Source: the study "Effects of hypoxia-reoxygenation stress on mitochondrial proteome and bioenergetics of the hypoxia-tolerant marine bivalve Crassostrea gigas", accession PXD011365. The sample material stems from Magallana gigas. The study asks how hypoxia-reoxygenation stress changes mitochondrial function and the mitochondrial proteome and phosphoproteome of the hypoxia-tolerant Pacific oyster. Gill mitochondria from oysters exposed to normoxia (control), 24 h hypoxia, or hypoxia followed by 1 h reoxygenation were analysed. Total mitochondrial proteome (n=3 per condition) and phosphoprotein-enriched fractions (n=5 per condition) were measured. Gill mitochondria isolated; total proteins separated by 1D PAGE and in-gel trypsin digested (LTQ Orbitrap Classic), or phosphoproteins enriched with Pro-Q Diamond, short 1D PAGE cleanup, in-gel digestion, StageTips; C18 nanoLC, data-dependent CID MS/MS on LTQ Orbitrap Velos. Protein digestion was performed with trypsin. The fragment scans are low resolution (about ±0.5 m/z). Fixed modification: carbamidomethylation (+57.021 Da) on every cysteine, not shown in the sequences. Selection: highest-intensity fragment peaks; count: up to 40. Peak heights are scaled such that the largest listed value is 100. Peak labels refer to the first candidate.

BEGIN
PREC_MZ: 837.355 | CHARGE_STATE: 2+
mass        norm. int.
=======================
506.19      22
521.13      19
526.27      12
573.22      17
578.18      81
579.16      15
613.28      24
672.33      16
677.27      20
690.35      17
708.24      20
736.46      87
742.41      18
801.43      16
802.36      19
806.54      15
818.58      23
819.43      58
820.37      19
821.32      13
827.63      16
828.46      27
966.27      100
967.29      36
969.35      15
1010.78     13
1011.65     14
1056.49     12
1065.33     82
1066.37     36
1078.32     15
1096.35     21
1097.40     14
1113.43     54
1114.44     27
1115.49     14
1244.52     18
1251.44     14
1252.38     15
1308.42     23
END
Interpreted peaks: 521.13 -> y4, 578.18 -> y5, 579.16 -> y5 13C, 677.27 -> y6, 708.24 -> b6, 736.46 -> y12(2+), 828.46 -> prec-18(2+), 966.27 -> y8, 967.29 -> y8 13C, 969.35 -> a8, 1065.33 -> y9, 1066.37 -> y9 13C, 1078.32 -> b9-18, 1096.35 -> b9, 1097.40 -> b9 13C, 1251.44 -> y10, 1308.42 -> y11
Proposed sequence: TTYGWVECVGCADR
Posterior probability: 99%
Other possibilities: none found
Mods: only the fixed ones
Bond coverage: 8 of 13
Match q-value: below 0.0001